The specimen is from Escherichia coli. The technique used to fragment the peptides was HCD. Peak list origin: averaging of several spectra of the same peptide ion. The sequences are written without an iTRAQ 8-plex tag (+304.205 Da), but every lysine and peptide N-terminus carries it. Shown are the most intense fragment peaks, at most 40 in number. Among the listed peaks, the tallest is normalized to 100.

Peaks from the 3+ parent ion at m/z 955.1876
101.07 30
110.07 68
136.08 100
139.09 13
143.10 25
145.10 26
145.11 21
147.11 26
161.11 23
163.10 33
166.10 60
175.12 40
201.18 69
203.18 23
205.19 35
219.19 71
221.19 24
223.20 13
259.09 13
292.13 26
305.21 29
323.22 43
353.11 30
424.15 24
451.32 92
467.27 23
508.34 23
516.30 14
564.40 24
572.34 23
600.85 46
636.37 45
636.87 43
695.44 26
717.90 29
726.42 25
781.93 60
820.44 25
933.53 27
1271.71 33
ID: ERTELPIGAYQVSGEYAMIK [almost certain]
Elemental formula: C114[13C]14H207N31[15N]2O38S
Calculated mass: 2862.5411 Da
Share of listed intensity explained: 48%
Bond coverage: 10 of 19
Protein match: Delta-aminolevulinic acid dehydratase (hemB, P0ACB2)
Location: 261-280
Order not fixed by the main ion series: E1-E4, P6-I7, V12-A17
Ions assigned: 101.07 = imm. Q, 136.08 = imm. Y, 292.13 = int(GAY), 305.21 = cleaved tag, 451.32 = y1, 467.27 = b5^2+, 564.40 = y2, 572.34 = b7^2+, 600.85 = b8^2+, 636.37 = b9^2+, 636.87 = b9^2+ isotope, 695.44 = y3, 717.90 = b10^2+, 781.93 = b11^2+, 820.44 = b4, 933.53 = b5, 1271.71 = b9